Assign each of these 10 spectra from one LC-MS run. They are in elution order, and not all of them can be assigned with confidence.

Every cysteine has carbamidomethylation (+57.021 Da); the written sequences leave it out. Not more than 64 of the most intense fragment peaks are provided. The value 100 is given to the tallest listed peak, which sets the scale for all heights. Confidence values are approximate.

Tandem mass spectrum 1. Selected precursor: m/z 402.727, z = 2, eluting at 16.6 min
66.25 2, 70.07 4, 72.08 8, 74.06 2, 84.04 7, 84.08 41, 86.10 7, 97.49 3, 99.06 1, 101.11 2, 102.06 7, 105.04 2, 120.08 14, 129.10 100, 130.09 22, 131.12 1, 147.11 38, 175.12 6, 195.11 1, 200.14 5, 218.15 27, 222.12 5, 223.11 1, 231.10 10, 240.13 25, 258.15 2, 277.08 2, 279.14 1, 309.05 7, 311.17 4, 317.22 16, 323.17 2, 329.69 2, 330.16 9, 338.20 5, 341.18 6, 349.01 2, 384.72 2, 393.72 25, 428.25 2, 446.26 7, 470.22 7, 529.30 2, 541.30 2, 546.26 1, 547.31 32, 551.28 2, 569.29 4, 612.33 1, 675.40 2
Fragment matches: 147.11 -> y1 +K, 218.15 -> y2 +A, 317.22 -> y3 +V, 446.26 -> y4 +E, 547.31 -> y5 +T, 675.40 -> y6 +K, 338.20 -> y6++, 258.15 -> b2 +EK, 129.10 -> y1-H2O, 130.09 -> y1-NH3, 200.14 -> y2-H2O, 428.25 -> y4-H2O, 529.30 -> y5-H2O, 329.69 -> y6-NH3++, 240.13 -> b2-H2O, 341.18 -> b3-H2O, 470.22 -> b4-H2O, 569.29 -> b5-H2O, 102.06 -> a1, 393.72 -> parent-H2O++, 231.10 -> int. TE, 330.16 -> int. TEV, 72.08 -> immonium V, 74.06 -> immonium T, 84.04 -> immonium E-H2O, 84.08 -> immonium K-NH3, 101.11 -> immonium K
Best match: EKTEVAK [secure, 99%]
Mods: none; Chemical formula: C34H61N9O13; Theoretical neutral mass: 803.4389 Da; Matched intensity: 85%; Bond coverage: 6 of 6; Observed mass: 803.439 Da

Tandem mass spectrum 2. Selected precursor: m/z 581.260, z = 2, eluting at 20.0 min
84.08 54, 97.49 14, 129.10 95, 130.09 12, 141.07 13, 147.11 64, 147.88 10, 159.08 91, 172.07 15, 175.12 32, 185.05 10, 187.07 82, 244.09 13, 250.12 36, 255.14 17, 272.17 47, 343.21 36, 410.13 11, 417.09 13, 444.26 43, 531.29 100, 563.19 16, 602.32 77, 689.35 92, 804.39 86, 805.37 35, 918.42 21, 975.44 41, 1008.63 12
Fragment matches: 175.12 -> y1 +R, 272.17 -> y2 +P, 343.21 -> y3 +A, 444.26 -> y4 +T, 531.29 -> y5 +S, 602.32 -> y6 +A, 689.35 -> y7 +S, 804.39 -> y8 +D, 918.42 -> y9 +N, 975.44 -> y10 +G, 187.07 -> b2 +DA, 244.09 -> b3 +G, 255.14 -> y2-NH3, 159.08 -> a2, 172.07 -> int. GN
Best match: DAGNDSASTAPR [secure, 99%]
Mods: none; Chemical formula: C44H72N16O21; Theoretical neutral mass: 1160.5058 Da; Matched intensity: 67%; Bond coverage: 10 of 11; Observed mass: 1160.505 Da

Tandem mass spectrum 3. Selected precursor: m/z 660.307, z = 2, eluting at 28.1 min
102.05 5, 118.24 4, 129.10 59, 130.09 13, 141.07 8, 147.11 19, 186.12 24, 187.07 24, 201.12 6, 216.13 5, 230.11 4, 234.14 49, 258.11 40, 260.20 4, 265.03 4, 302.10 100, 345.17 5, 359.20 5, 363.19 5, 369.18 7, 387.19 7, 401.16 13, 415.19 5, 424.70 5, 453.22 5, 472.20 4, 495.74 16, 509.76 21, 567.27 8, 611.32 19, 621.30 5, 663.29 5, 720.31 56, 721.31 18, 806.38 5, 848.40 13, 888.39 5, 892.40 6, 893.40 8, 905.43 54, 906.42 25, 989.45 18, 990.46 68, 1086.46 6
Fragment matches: 147.11 -> y1 +K, 234.14 -> y2 +S, 363.19 -> y3 +E, 663.29 -> y6 +GNE, 720.31 -> y7 +G, 848.40 -> y8 +K, 424.70 -> y8++, 905.43 -> y9 +G, 453.22 -> y9++, 509.76 -> y10++ +L, 567.27 -> y11++ +D, 187.07 -> b2 +AD, 302.10 -> b3 +D, 415.19 -> b4 +L, 472.20 -> b5 +G, 1086.46 -> b11, 129.10 -> y1-H2O, 130.09 -> y1-NH3, 216.13 -> y2-H2O, 345.17 -> y3-H2O, 888.39 -> y9-NH3, 387.19 -> a4, 186.12 -> int. GK, 401.16 -> int. DDLG, 102.05 -> immonium E
Best match: ADDLGKGGNEESK [secure, 99%]
Mods: none; Chemical formula: C52H86N16O24; Theoretical neutral mass: 1318.6001 Da; Matched intensity: 66%; Bond coverage: 9 of 12; Observed mass: 1318.599 Da

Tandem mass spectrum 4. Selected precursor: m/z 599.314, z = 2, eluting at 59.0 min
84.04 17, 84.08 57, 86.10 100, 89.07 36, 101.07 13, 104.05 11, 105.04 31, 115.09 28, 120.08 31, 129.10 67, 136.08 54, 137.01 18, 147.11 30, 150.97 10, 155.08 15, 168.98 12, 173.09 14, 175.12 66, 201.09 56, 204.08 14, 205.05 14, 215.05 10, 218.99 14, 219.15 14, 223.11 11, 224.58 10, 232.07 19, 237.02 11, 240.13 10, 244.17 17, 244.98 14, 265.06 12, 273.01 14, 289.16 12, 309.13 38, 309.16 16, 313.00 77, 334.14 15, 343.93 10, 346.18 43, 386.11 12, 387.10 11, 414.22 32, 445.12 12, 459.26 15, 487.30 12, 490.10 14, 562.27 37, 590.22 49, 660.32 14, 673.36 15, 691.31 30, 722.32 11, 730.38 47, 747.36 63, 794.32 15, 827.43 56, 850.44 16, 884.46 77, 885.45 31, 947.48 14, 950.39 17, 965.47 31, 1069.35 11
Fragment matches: 175.12 -> y1 +R, 289.16 -> y2 +N, 487.30 -> y4 +VV, 673.36 -> y6 +GE, 730.38 -> y7 +G, 827.43 -> y8 +P, 414.22 -> y8++, 884.46 -> y9 +G, 201.09 -> b2 +EA, 173.09 -> a2, 84.04 -> immonium E-H2O, 86.10 -> immonium L/I
Best match: EAIGPGGEVVNR [secure, 99%]
Mods: none; Chemical formula: C50H84N16O18; Theoretical neutral mass: 1196.6149 Da; Matched intensity: 30%; Bond coverage: 8 of 11; Taxon: Macaca mulatta; Observed mass: 1196.613 Da

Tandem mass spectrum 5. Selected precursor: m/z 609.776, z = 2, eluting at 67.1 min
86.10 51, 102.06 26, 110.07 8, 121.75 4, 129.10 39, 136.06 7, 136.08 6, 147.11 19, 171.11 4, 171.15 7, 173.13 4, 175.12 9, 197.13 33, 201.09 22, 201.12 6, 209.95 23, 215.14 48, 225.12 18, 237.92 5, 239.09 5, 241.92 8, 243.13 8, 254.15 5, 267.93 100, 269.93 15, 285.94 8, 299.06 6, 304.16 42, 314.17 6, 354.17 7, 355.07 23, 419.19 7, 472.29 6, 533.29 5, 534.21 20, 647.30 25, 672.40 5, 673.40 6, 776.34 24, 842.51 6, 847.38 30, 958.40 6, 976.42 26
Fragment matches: 175.12 -> y1 +R, 304.16 -> y2 +E, 419.19 -> y3 +D, 534.21 -> y4 +D, 647.30 -> y5 +L, 776.34 -> y6 +E, 847.38 -> y7 +A, 976.42 -> y8 +E, 243.13 -> b2 +EL, 958.40 -> y8-H2O, 225.12 -> b2-H2O, 354.17 -> b3-H2O, 102.06 -> a1, 215.14 -> a2, 201.09 -> int. EA, 314.17 -> int. LEA, 86.10 -> immonium L/I
Best match: ELEAELDDER [secure, 99%]
Mods: none; Chemical formula: C49H79N13O23; Theoretical neutral mass: 1217.5412 Da; Matched intensity: 51%; Bond coverage: 8 of 9; Observed mass: 1217.537 Da

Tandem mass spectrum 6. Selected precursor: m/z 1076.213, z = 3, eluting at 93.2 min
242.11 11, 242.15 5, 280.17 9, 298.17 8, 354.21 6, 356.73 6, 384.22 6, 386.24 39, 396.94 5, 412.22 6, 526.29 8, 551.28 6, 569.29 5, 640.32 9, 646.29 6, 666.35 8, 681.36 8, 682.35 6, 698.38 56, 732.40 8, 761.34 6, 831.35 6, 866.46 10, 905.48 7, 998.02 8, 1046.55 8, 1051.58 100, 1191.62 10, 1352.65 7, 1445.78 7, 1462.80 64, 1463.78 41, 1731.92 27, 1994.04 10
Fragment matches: 386.24 -> y4, 698.38 -> y7 +PSQ, 1051.58 -> y10 +PQK, 526.29 -> y10++, 1462.80 -> y14, 1731.92 -> y17 +PAT, 866.46 -> y17++, 1046.55 -> y21++, 681.36 -> y7-NH3, 1445.78 -> y14-NH3, 242.11 -> b3-H2O, 640.32 -> b7-H2O, 280.17 -> int. SPL-H2O, 298.17 -> int. SPL, 354.21 -> int. PQK, 666.35 -> int. PQKPSQ
Best match: ATSPLSTSTASMVSSSPATPSNIPQKPSQPAAK [uncertain, 60%]; else something else [uncertain, 40%]
Observed mass: 3225.617 Da

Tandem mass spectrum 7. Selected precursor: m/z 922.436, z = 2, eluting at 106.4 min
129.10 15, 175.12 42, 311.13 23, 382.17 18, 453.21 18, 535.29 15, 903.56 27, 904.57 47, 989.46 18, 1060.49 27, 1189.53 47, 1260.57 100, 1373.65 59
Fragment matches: 175.12 -> y1 +R, 989.46 -> y8, 1060.49 -> y9 +A, 1189.53 -> y10 +E, 1260.57 -> y11 +A, 1373.65 -> y12 +L, 311.13 -> b3-H2O, 382.17 -> b4-H2O, 453.21 -> b5-H2O
Best match: EAQAALAEAQEDLEAER [probable, 90%]
Mods: none; Chemical formula: C75H122N22O32; Theoretical neutral mass: 1842.8595 Da; Matched intensity: 77%; Bond coverage: 6 of 16; Observed mass: 1842.857 Da

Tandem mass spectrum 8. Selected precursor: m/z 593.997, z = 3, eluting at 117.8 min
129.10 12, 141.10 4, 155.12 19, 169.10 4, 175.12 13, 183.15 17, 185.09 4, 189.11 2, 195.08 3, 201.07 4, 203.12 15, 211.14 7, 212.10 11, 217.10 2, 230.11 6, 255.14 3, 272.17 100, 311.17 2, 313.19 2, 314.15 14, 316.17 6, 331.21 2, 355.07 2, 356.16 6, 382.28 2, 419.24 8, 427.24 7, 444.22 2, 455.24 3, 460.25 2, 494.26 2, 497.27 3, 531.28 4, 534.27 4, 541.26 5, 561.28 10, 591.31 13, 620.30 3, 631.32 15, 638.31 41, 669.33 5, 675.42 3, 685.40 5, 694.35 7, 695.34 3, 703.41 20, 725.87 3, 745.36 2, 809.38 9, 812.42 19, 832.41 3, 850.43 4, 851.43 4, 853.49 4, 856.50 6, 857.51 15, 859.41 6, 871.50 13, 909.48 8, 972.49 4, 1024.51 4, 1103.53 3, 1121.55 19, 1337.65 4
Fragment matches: 175.12 -> y1 +R, 272.17 -> y2 +P, 812.42 -> y7, 909.48 -> y8 +P, 455.24 -> y8++, 703.41 -> b6, 871.50 -> b8 +PA, 255.14 -> y2-NH3, 685.40 -> b6-H2O, 853.49 -> b8-H2O, 675.42 -> a6, 638.31 -> int. PPSQLD
Best match: KIQFSVPAPPSQLDPR [probable, 90%]
Mods: none; Chemical formula: C81H130N22O23; Theoretical neutral mass: 1778.9679 Da; Matched intensity: 42%; Bond coverage: 5 of 15; Observed mass: 1778.969 Da
Another precursor seems to contribute: NPEISHMLNNPDIMR (3+, m/z 594.29): 212.10 -> b2, 419.24 -> y3, 534.27 -> y4, 541.26 -> b5, 631.32 -> y5, 745.36 -> y6, 859.41 -> y7, 972.49 -> y8, 1103.53 -> y9

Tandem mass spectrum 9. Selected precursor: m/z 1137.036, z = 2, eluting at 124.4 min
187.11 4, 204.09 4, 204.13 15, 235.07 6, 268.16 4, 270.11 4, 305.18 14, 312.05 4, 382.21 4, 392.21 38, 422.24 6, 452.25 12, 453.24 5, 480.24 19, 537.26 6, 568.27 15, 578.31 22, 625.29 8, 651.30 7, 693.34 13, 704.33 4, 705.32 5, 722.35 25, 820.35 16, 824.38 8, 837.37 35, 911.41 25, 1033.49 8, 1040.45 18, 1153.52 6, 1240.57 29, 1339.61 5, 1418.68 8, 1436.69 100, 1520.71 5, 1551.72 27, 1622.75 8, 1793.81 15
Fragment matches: 204.13 -> y2 +GK, 305.18 -> y3 +T, 392.21 -> y4 +S, 578.31 -> y6 +SV, 693.34 -> y7 +D, 824.38 -> y8 +M, 911.41 -> y9 +S, 1040.45 -> y10 +E, 1240.57 -> y12 +SL, 1436.69 -> y14 +PV, 1551.72 -> y15 +D, 1622.75 -> y16 +A, 1793.81 -> y18 +GN, 270.11 -> b3 +DPG, 480.24 -> b5 +PL, 537.26 -> b6 +G, 651.30 -> b7 +N, 722.35 -> b8 +A, 837.37 -> b9 +D, 1033.49 -> b11 +PV, 187.11 -> y2-NH3, 568.27 -> y11-H2O++, 1418.68 -> y14-H2O, 704.33 -> b8-H2O, 705.32 -> b8-NH3, 820.35 -> b9-NH3, 452.25 -> a5, 268.16 -> int. GPL, 382.21 -> int. PLGN, 422.24 -> int. PGPLG, 453.24 -> int. PLGNA
Best match: DPGPLGNADPVSLESMDSVSTGK [secure, 99%]
Mods: none; Chemical formula: C94H153N25O38S; Theoretical neutral mass: 2272.0529 Da; Matched intensity: 93%; Bond coverage: 15 of 22; Taxon: Macaca mulatta; Observed mass: 2272.057 Da

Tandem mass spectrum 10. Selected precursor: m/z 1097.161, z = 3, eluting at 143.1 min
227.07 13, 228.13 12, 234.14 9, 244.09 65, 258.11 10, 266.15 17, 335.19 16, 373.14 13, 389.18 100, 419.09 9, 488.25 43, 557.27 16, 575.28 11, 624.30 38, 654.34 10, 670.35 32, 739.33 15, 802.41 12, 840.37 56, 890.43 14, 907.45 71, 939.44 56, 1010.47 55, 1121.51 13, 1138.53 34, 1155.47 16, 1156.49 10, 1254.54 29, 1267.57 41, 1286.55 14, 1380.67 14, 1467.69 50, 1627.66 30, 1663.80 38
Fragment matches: 234.14 -> y2 +SK, 335.19 -> y3 +T, 624.30 -> y6 +SAM, 739.33 -> y7 +D, 840.37 -> y8 +T, 939.44 -> y9 +V, 1010.47 -> y10 +A, 1138.53 -> y11 +Q, 1267.57 -> y12 +E, 1380.67 -> y13 +L, 1467.69 -> y14 +S, 1663.80 -> y16 +PV, 244.09 -> b2 +DQ, 373.14 -> b3 +E, 1121.51 -> y11-NH3, 227.07 -> b2-NH3, 258.11 -> int. QE, 654.34 -> int. PVSLEQ
Best match: DQEPTTDM[Oxidation]SKQDSFPVSLEQAVTDSAMTSK [probable, 90%]
Mods: oxidation on M8; Chemical formula: C135H217N35O56S2; Theoretical neutral mass: 3288.4650 Da; Matched intensity: 55%; Bond coverage: 14 of 29; Observed mass: 3288.461 Da

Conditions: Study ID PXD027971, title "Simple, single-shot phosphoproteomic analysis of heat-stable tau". Species in the dataset: Macaca mulatta and Rattus norvegicus. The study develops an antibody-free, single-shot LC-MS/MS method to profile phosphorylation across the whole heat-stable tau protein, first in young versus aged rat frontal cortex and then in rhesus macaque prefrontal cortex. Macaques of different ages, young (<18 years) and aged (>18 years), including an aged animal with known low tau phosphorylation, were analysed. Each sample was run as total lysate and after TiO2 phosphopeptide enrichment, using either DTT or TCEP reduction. Conditions of this sample: material: dorsolateral prefrontal cortex; time: 28.6 years of age; age group: aged; extract: heat-stable fraction, total lysate (unenriched). Protease used: trypsin. Spectra were acquired on Q Exactive.